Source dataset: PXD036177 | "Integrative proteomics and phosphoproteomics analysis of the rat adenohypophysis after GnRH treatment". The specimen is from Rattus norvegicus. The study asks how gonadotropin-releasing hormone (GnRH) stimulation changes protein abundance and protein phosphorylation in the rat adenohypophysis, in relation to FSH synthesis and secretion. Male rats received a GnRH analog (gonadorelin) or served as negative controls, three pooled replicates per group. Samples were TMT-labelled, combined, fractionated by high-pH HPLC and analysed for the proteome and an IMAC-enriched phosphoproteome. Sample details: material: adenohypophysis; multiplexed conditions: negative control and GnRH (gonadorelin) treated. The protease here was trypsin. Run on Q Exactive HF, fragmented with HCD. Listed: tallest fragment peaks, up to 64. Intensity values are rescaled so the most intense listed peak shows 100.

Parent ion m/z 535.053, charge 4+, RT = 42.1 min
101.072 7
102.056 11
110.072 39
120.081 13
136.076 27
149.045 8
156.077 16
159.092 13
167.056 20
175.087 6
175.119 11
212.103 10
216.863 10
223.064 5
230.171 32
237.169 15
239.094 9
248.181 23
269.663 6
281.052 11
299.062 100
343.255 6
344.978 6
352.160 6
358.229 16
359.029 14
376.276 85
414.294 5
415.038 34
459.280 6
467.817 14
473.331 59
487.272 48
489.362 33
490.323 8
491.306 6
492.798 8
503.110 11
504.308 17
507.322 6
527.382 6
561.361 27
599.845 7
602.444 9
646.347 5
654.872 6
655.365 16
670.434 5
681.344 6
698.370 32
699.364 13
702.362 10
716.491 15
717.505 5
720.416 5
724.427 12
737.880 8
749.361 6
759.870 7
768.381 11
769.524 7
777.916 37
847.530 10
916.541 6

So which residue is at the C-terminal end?
Lysine (K).

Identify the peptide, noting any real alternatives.
[+229.1629]-QEPNLQVDHMNLLK[+229.1629]
Reliability: confident
Runners-up: none

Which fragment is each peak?
* 101.072 = immonium Q
* 102.056 = immonium E
* 110.072 = immonium H
* 230.171 = intact tag
* 352.160 = int(VDH)
* 358.229 = b1
* 376.276 = y1
* 459.280 = a2
* 487.272 = b2
* 489.362 = y2
* 492.798 = y6 2+
* 599.845 = y8 2+
* 602.444 = y3
* 654.872 = y9-H2O 2+
* 655.365 = y9-NH3 2+
* 681.344 = b4-NH3
* 698.370 = b4
* 716.491 = y4
* 720.416 = y10 2+
* 759.870 = b11-NH3 2+
* 768.381 = b11 2+
* 847.530 = y5